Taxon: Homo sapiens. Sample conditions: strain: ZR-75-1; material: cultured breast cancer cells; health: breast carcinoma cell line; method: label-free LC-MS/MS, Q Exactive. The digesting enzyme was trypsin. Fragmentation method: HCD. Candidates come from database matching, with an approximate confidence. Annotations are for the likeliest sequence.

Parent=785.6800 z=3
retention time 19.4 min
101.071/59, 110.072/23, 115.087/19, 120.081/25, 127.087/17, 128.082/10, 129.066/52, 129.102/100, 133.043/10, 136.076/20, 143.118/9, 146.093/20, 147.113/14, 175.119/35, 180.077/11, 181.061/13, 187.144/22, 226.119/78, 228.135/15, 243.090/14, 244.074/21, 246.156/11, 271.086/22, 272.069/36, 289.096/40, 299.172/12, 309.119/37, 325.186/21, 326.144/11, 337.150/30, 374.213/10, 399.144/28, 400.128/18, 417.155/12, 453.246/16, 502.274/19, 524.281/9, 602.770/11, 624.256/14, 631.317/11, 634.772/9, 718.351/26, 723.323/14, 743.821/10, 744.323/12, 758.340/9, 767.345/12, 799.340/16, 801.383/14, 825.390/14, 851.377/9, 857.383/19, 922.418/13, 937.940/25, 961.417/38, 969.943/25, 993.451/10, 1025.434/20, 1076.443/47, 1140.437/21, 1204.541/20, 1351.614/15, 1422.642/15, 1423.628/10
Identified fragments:
* 226.12 = internal-QP
* 101.07 = a1
* 1076.44 = y9-CH4SO
* 289.10 = b2
* 961.42 = y16-NH3^2
* 272.07 = b2-NH3
* 175.12 = y1
* 399.14 = b3-H2O
* 718.35 = y6
* 937.94 = y16-CH4SO^2
* 969.94 = y16^2
* 120.08 = immonium F
* 271.09 = b2-H2O
* 1140.44 = y9
* 325.19 = internal-PQV
* 1204.54 = y10-CH4SO
* 502.27 = y4
* 857.38 = y14^2
* 400.13 = b3-NH3
* 453.25 = internal-QPQV
* 799.34 = y13-NH3^2
* 228.14 = internal-QV
* 1351.61 = y11-CH4SO
* 1422.64 = y12-CH4SO
* 624.26 = b5-H2O
* 801.38 = y7-CH4SO
* 825.39 = y14-CH4SO^2
* 723.32 = b6-H2O
* 922.42 = b8-H2O
* 417.16 = b3
* 299.17 = internal-VQA
* 744.32 = y12^2 isotope
* 631.32 = y5
* 602.77 = y10-CH4SO^2
* 246.16 = y2
* 743.82 = y12^2
* 374.21 = y3
* 133.04 = immonium C(cam)
* 524.28 = internal-PQVQA
* 851.38 = b7-H2O
* 634.77 = y10^2
Potential peptides: {"QC[+57.0215]QPQVQAFKDC[+57.0215]M[+15.9949]SEQQAR": "99%"}
PTMs: carbamidomethylation on C2, carbamidomethylation on C12 and oxidation on M13
Chemical formula: C94H151N31O34S3
Calculated mass: 2354.0202 Da
Cleavages seen: 12 of 18
Precursor neutral mass: 2354.018 Da
Residues whose order the peaks leave open: Q1-C2, P4-Q5, V6-Q7, A8-F9, D11-M13